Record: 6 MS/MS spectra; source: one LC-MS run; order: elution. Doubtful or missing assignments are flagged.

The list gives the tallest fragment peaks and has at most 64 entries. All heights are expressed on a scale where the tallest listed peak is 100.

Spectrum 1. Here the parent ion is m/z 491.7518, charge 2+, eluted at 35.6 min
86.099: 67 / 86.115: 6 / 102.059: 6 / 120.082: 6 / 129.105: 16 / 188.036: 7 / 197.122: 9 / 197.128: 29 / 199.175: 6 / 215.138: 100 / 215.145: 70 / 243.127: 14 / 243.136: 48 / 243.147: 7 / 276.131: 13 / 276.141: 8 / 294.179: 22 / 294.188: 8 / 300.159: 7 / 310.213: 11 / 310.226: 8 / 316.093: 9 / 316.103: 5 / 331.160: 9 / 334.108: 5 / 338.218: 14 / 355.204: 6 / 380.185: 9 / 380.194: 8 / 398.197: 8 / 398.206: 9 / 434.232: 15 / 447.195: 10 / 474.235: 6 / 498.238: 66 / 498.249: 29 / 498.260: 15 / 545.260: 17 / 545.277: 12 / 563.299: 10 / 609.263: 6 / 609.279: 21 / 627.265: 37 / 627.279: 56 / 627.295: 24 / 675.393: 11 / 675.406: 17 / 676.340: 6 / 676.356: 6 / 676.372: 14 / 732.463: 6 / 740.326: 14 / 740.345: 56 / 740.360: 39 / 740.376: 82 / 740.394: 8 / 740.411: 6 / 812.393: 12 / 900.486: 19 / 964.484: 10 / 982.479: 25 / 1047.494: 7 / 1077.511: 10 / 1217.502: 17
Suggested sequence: EIIEGM(ox)KF (0.80)
Neutral mass: 981.489 Da
Peaks accounted for: 294.179: y2, 498.238: y4, 627.279: y5, 740.360: y6, 243.136: b2, 609.263: y5-H2O, 215.138: a2, 316.093: int EGM(ox)-H2O, 334.108: int EGM(ox), 86.099: imm(L/I), 120.082: imm(F)

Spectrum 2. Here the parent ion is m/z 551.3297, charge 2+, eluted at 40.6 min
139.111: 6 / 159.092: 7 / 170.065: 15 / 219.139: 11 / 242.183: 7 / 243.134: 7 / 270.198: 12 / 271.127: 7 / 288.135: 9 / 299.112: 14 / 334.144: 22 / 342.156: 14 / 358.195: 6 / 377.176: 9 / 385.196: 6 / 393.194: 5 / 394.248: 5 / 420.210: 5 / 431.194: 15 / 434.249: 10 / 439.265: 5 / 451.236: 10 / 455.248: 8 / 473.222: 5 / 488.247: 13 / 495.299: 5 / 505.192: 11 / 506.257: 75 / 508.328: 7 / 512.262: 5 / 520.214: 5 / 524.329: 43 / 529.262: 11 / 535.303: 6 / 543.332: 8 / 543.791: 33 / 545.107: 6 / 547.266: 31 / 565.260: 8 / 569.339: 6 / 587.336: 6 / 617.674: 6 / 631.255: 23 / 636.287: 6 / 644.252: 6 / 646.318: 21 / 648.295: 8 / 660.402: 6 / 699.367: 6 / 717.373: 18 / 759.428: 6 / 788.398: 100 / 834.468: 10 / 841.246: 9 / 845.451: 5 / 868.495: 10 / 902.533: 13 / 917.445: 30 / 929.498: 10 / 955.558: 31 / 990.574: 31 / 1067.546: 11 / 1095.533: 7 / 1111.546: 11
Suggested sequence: no confident match
Neutral mass: 1100.645 Da

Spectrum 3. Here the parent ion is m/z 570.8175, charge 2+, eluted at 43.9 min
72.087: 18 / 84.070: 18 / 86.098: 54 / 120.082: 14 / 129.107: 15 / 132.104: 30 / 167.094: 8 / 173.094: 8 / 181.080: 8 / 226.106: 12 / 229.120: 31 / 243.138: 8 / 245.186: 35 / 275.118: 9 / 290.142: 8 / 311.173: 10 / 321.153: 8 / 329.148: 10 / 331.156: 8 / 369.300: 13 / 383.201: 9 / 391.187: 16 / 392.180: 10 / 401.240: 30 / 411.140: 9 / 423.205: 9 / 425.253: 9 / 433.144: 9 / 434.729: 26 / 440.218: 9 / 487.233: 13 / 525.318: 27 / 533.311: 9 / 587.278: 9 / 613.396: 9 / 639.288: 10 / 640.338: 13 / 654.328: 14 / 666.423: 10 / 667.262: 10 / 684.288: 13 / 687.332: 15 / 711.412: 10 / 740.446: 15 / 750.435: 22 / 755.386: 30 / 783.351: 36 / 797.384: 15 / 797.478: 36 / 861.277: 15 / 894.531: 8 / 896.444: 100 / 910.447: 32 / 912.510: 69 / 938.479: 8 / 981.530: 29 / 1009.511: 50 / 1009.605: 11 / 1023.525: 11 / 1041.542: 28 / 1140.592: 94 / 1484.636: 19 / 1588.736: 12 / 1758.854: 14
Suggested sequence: VEDGPREILI (0.98)
Neutral mass: 1139.620 Da
Peaks accounted for: 132.104: y1, 245.186: y2, 797.478: y7, 912.510: y8, 1041.542: y9, 229.120: b2, 654.328: b6, 783.351: b7, 392.180: b7++, 896.444: b8, 440.218: b8-NH3++, 383.201: int PRE, 86.098: imm(L/I)

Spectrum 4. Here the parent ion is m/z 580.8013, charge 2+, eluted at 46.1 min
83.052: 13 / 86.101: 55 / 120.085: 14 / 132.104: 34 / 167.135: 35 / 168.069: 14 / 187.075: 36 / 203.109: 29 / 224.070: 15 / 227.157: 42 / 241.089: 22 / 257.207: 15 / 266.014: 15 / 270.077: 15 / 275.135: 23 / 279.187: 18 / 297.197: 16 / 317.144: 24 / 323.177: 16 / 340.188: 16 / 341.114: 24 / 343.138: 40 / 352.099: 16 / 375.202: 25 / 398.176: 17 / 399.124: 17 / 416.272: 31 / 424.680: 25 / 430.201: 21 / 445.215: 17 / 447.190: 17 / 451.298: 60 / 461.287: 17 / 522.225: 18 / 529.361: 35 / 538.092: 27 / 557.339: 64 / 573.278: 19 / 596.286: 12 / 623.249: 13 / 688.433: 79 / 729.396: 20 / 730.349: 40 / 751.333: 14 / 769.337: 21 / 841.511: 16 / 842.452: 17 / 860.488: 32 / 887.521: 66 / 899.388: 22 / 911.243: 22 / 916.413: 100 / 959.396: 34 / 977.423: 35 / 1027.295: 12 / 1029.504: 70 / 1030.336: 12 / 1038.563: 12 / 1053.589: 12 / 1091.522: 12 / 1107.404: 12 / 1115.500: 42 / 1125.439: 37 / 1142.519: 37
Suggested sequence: GENGDPKAFLI (0.95)
Neutral mass: 1159.588 Da
Peaks accounted for: 132.104: y1, 688.433: y6, 860.488: y8, 187.075: b2, 769.337: b8, 916.413: b9, 1029.504: b10, 341.114: b4-NH3, 751.333: b8-H2O, 899.388: b9-NH3

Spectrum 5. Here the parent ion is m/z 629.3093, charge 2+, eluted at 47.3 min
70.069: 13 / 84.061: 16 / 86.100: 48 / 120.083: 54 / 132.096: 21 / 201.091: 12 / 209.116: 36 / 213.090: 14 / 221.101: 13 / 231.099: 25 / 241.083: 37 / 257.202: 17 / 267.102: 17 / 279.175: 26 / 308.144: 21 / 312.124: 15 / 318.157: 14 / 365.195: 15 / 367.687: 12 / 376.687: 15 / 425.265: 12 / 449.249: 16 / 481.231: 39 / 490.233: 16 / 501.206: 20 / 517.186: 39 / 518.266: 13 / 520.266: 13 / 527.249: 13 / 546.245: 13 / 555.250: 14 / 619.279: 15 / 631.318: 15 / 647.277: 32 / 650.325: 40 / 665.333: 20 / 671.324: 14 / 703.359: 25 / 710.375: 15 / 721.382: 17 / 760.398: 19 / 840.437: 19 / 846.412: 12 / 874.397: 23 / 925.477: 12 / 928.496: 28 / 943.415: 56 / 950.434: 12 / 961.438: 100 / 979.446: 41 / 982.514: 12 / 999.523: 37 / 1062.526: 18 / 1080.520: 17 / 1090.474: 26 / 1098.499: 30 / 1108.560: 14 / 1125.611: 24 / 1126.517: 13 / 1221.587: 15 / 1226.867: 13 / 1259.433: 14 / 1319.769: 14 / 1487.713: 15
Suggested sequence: EEAPTHLNSFL (0.75)
Neutral mass: 1256.604 Da
Peaks accounted for: 279.175: y2, 928.496: y8, 999.523: y9, 979.446: b9, 490.233: b9++, 1126.517: b10, 982.514: y9-NH3, 241.083: b2-H2O, 312.124: b3-H2O, 647.277: b6-H2O, 874.397: b8-H2O, 961.438: b9-H2O, 481.231: b9-H2O++, 555.250: b10-NH3++, 231.099: a2, 365.195: int HLN, 449.249: int PTHL, 650.325: int PTHLNS, 120.083: imm(F)

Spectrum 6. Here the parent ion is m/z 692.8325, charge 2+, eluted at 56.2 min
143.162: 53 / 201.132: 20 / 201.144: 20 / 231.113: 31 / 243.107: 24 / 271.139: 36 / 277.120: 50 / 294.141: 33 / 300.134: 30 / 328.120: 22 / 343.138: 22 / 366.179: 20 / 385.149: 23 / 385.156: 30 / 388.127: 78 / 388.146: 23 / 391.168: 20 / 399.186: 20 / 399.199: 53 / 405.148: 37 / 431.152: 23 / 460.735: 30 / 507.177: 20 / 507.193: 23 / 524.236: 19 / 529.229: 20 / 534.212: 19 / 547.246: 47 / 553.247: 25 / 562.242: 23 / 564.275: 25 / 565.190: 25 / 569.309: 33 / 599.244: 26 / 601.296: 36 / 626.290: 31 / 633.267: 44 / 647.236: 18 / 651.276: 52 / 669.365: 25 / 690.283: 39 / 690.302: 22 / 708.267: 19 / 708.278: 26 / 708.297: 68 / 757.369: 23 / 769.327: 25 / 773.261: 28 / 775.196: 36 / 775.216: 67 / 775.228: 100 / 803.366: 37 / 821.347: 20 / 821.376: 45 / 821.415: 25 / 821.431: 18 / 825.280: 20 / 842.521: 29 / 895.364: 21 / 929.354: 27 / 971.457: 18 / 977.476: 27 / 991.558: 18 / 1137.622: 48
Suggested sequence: QEM(ox)FVGIVGNQF (0.90)
Neutral mass: 1383.650 Da
Peaks accounted for: 294.141: y2, 564.275: y5, 405.148: b3, 651.276: b5, 708.297: b6, 821.376: b7, 977.476: b9, 277.120: y2-NH3, 391.168: y3-NH3, 547.246: y5-NH3, 534.212: b4-H2O, 633.267: b5-H2O, 690.283: b6-H2O, 803.366: b7-H2O, 271.139: int VGN, 399.199: int VGNQ

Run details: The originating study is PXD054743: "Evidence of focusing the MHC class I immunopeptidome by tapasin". Taxonomy: Homo sapiens. Sample details: strain: LCL 721.220; material: B-lymphoblast cell line; genotype: HLA-B*44:05 with tapasin; extract: MHC class I immunoaffinity purified peptides, acid eluted; fraction: 1. The peptides went into the measurement without being digested by a protease. What were the spectra measured on? TripleTOF 5600.